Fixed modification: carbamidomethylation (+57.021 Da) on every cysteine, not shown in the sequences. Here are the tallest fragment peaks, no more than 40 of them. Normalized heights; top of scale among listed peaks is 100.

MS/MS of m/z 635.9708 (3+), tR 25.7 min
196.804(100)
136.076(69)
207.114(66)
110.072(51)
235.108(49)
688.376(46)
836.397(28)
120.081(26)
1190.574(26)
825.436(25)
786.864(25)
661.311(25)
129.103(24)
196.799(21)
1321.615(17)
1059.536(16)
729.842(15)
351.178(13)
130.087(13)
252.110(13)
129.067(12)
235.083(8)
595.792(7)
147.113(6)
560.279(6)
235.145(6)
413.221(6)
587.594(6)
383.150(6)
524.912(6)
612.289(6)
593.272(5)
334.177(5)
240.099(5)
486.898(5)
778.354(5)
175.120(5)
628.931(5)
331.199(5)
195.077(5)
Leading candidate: AYVNHMMSFHSNRPSK, probability 0.99
Mods: none
Elemental formula: C82H124N26O23S2
Calculated monoisotopic mass: 1904.8774 Da
Mass error: +6.9 ppm
Explained intensity: 76%
Cleavages seen: 11 of 15
Source protein: Zinc finger protein 280D (ZNF280D, Q6N043)
Organism: Homo sapiens
Measured neutral mass: 1904.891 Da
Marked peaks: 147.113 -> y1, 331.199 -> y3, 688.376 -> y6, 825.436 -> y7, 413.221 -> y7++, 1059.536 -> y9, 1190.574 -> y10, 595.792 -> y10++, 1321.615 -> y11, 661.311 -> y11++, 729.842 -> y12++, 786.864 -> y13++, 524.912 -> y13+++, 836.397 -> y14++, 612.289 -> y15+++, 235.108 -> b2, 334.177 -> b3, 129.103 -> y1-H2O, 130.087 -> y1-NH3, 778.354 -> y13-NH3++, 207.114 -> a2, 252.110 -> int(NH), 351.178 -> int(VNH), 383.150 -> int(NHM), 110.072 -> imm H, 120.081 -> imm F, 136.076 -> imm Y

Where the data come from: This one is from Homo sapiens. Conditions of this sample: strain: HEK293; material: cells; fraction: 13. Protease for the digest: trypsin. For these spectra the fragmentation method was HCD.